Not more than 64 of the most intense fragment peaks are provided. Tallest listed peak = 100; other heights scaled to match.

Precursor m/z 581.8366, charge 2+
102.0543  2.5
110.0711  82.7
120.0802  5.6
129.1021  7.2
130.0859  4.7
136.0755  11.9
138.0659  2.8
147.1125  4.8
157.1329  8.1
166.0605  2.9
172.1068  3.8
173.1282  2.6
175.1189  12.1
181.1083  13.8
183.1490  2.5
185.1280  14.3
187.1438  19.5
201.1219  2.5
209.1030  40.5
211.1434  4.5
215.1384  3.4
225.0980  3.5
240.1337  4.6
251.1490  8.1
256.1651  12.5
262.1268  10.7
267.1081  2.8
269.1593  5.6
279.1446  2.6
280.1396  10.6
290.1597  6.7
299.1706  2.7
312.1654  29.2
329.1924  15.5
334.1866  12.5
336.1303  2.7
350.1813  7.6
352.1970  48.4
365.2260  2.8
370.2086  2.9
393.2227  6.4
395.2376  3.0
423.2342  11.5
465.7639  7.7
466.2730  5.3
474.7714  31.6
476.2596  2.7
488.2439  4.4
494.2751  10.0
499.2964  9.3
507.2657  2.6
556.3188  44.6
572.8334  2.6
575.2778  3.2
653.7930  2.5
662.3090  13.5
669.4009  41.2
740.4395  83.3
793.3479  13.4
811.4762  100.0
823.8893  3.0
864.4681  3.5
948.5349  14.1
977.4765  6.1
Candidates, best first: {"TLHAALGGLPGR": "99%"}
Chemical formula: C51H87N17O14 | Monoisotopic mass: 1161.6618 Da | Precursor mass error: -2.7 ppm
Identified fragments: immonium H = 110.0711, AL-CO internal = 157.1329, y1 = 175.1189, HA-CO internal = 181.1083, LP-CO internal = 183.1490, AL internal = 185.1280, a2 = 187.1438, HA internal = 209.1030, LP internal = 211.1434, b2 = 215.1384, LH internal = 251.1490, AAL internal = 256.1651, HAA internal = 280.1396, ALGG internal = 299.1706, y3-NH3 = 312.1654, y3 = 329.1924, b3-H2O = 334.1866, b3 = 352.1970, LHAA internal = 393.2227, a4 = 395.2376, b4 = 423.2342, b10++ = 466.2730, y10++ = 474.7714, b5-H2O = 476.2596, b5 = 494.2751, y5 = 499.2964, y6 = 556.3188, prec-H2O++ = 572.8334, y7 = 669.4009, y8 = 740.4395, y9 = 811.4762, y10 = 948.5349

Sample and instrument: Experimental condition: run type: standard. Ions fragmented via HCD. The peptides are synthetic standards.